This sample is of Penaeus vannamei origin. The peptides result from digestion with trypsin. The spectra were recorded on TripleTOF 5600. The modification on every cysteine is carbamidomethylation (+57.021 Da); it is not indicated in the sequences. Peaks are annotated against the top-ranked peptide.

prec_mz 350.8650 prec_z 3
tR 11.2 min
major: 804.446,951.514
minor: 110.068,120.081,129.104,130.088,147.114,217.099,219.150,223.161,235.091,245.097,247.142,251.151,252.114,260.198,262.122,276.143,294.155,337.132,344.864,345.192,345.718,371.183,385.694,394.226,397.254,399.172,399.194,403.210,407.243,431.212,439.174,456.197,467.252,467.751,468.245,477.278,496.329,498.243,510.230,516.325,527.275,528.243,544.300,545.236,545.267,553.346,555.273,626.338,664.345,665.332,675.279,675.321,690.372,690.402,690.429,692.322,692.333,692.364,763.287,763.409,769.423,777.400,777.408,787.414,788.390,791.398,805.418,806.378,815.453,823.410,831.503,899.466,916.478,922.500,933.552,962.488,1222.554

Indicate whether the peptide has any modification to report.
The answer is no.

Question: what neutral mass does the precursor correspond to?
1049.573 Da [(m/z − 1.00728) × 3].

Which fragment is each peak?
147.114: y(1) +K, 260.198: y(2) +I, 397.254: y(3) +H, 496.329: y(4) +V, 553.346: y(5) +G, 690.402: y(6) +H, 804.446: y(7) +N, 951.514: y(8) +F, 247.142: b(2) +VF, 498.243: b(4) +NH, 555.273: b(5) +G, 791.398: b(7) +VH, 129.104: y(1)-18, 130.088: y(1)-17, 787.414: y(7)-17, 467.751: y(8)-17^2, 219.150: a(2), 527.275: a(5), 344.864: p-18^3, 345.192: p-17^3, 251.151: internal HI, 294.155: internal HGV, 407.243: internal GVHI, 431.212: internal HGVH, 456.197: internal FNHG, 110.068: imm. H, 120.081: imm. F

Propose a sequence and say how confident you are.
VFNHGVHIK
ID confidence: 0.99

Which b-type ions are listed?
b2, b4, b5 and b7.

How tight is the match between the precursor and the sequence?
A theoretical m/z of 350.8663 puts the error at -3.7 ppm.

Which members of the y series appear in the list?
y1, y2, y3, y4, y5, y6, y7 and y8.